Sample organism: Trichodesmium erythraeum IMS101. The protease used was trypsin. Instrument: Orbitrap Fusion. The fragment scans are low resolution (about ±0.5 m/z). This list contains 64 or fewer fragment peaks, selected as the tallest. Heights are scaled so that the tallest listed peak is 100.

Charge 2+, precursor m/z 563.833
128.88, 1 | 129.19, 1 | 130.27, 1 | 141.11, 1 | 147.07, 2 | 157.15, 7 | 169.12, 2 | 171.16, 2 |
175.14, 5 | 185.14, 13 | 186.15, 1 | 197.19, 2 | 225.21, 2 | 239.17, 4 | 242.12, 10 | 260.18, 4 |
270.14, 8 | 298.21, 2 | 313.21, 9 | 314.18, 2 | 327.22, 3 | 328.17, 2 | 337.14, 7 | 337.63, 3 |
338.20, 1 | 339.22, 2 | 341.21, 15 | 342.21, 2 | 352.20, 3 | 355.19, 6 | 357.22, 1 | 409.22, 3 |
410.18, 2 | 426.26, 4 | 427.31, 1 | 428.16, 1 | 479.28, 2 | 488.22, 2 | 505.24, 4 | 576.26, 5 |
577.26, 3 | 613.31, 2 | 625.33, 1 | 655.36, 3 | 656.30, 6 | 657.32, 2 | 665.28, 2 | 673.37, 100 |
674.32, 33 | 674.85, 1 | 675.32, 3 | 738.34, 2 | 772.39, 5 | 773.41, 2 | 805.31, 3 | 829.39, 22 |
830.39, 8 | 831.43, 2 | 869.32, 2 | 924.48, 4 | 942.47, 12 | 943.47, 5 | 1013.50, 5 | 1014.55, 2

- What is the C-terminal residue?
  R (arginine).

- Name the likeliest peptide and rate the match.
  IALGVPATSAAR (99%)

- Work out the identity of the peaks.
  {"y1": 175.14, "y5": 505.24, "y6": 576.26, "y7": 673.37, "y8": 772.39, "y9": 829.39, "y10": 942.47, "y11": 1013.50, "b2": 185.14, "b3": 298.21, "b4": 355.19, "y5-NH3": 488.22, "y7-H2O": 655.36, "y7-NH3": 656.30, "a3": 270.14, "a4": 327.22, "a5": 426.26, "y7-NH3 isotope": 657.32, "y7 isotope": 674.32, "y8 isotope": 773.41, "y9 isotope": 830.39, "y10 isotope": 943.47, "y11 isotope": 1014.55}

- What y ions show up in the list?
  y1, y5, y6, y7, y8, y9, y10 and y11.

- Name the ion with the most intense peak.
  At m/z 673.37 the ion is y7, which denotes the last 7 residues (PATSAAR), charge 1+.

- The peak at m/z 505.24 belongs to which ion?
  m/z 505.24 is identified as y5, representing the last 5 residues (TSAAR), charge 1+.

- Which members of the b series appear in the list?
  b2, b3 and b4.